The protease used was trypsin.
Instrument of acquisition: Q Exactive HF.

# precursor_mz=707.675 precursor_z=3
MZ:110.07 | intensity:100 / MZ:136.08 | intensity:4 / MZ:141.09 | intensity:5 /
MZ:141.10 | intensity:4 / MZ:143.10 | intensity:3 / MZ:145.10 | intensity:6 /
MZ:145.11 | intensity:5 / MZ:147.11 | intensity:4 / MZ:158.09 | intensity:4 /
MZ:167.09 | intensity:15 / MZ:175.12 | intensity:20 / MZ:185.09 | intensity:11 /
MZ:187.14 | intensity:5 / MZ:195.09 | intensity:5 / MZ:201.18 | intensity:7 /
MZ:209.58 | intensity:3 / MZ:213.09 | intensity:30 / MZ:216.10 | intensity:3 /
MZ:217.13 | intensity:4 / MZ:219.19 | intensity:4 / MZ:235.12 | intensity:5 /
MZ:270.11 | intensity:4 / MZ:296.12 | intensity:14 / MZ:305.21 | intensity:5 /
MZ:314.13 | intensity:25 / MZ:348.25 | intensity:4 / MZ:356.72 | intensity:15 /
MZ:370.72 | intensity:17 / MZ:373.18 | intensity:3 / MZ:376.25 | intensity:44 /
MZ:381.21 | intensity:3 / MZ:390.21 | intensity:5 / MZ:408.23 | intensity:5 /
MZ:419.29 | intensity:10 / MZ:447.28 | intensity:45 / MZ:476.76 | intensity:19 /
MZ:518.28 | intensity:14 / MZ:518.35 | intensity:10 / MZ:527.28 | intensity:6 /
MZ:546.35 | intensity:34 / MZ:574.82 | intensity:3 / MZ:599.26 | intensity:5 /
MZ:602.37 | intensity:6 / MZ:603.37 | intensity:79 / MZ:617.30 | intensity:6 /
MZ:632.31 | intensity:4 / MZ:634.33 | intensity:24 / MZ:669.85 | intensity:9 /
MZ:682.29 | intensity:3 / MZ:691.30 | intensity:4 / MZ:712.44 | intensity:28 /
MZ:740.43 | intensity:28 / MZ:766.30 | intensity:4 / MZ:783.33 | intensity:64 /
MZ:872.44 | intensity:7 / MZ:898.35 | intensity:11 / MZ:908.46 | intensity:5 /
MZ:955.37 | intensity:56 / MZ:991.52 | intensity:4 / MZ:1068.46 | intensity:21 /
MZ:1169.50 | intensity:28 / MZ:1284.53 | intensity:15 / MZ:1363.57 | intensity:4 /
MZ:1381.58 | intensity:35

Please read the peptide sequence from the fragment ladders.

A precursor at m/z 707.675 with charge 3+ means a neutral mass of 2120.003 Da.

y series | from C-terminus | start H2O + H+ (19.018):
y1 175.12: +156.10 = R
y3 390.21: +215.09 = a gap, perhaps N + T, or Q + S
y5 634.33: +244.12 = a gap, perhaps F + P, or L/I + M
y6 783.33: +149.00 = C(+45.99)
y7 898.35: +115.02 = D
y8 955.37: +57.02 = G
y9 1068.46: +113.09 = L/I
y10 1169.50: +101.04 = T
y11 1284.53: +115.03 = D
y12 1381.58: +97.05 = P
Subtracting the last y ion from MH+: 739.43 = a gap (residues unknown)

Stepping through the b ions from the N-terminus, beginning from a proton (1.007):
b1 376.25: +375.24 = A with the terminal +304.21
b2 447.28: +71.03 = A
b3 546.35: +99.07 = V
b4 603.37: +57.02 = G
b5 740.43: +137.06 = H

Result: [+304.2054]-AAVGHPDTLGDC[+45.9877][244.12 Da][215.09 Da]R, incomplete where a mass is shown. Mass does not tell L from I, so L stands for either.

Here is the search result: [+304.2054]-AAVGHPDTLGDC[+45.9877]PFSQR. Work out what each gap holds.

244.12: PF, 244.121 by calculation
215.09: SQ, 215.091 by calculation
The peptide's calculated mass is 2120.009 Da.

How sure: 99%
Annotation: y1 at 175.12, y3 at 390.21, y5 at 634.33, y6 at 783.33, y7 at 898.35, y8 at 955.37, y9 at 1068.46, y10 at 1169.50, y11 at 1284.53, y12 at 1381.58, y12^2 at 691.30, b1 at 376.25, b2 at 447.28, b3 at 546.35, b4 at 603.37, b5 at 740.43, b5^2 at 370.72, b7^2 at 476.76, b8^2 at 527.28, b11^2 at 669.85, y1-NH3 at 158.09, y3-NH3 at 373.18, y5-NH3 at 617.30, y6-NH3 at 766.30, y12-H2O at 1363.57, y12-H2O^2 at 682.29, b8-H2O^2 at 518.28, b9-H2O^2 at 574.82, a1 at 348.25, a2 at 419.29, a3 at 518.35, a5 at 712.44, internal-GH-CO at 167.09, internal-PD-CO at 185.09, internal-GH at 195.09, internal-PD at 213.09, internal-SQ at 216.10, internal-HP at 235.12, internal-PDT-H2O at 296.12, internal-PDT at 314.13, internal-PDTLGD at 599.26, imm. H at 110.07, intact tag at 305.21